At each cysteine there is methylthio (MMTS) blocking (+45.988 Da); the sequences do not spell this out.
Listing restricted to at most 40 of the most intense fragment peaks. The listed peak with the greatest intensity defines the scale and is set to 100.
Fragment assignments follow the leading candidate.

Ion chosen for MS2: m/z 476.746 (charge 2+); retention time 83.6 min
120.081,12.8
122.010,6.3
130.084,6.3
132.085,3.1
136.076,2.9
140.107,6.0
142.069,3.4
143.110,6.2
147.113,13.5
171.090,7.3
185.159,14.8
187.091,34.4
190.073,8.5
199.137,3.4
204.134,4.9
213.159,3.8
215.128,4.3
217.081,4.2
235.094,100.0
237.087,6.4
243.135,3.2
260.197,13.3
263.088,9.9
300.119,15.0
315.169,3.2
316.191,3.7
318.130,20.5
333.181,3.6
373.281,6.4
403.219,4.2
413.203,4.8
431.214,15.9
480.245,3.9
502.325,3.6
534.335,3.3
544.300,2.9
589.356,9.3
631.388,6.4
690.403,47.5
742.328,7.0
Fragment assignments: [(147.113, "y1"), (260.197, "y2"), (373.281, "y3"), (502.325, "y4"), (589.356, "y5"), (690.403, "y6"), (263.088, "b2"), (130.084, "y1-NH3"), (122.010, "a1"), (235.094, "a2"), (217.081, "internal SE"), (243.135, "internal EL"), (300.119, "internal TSE-H2O"), (318.130, "internal TSE"), (431.214, "internal ITSE")]
Potential peptides:
#1 CITSELLK (confidence 99%)
Mods: only the fixed ones
Elemental formula: C40H73N9O13S2
Theoretical neutral mass: 951.4769 Da
Bond coverage: 6 of 7
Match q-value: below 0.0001
Source protein: Eukaryotic translation initiation factor 3 subunit G (EIF3G, A0A8V0XH34)
Organism: Gallus gallus
Order not shown by the fragments: C1-I2

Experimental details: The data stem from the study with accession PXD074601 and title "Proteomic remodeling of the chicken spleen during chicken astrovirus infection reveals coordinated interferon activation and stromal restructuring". The biological source of the sample is Gallus gallus. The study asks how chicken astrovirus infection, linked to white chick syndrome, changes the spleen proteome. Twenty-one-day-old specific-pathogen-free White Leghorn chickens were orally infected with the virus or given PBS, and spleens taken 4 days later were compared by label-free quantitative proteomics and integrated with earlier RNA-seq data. The sample: strain: specific-pathogen-free White Leghorn; material: spleen; time: 4 days post-infection. For digestion, trypsin was used. What were the spectra measured on? Q Exactive.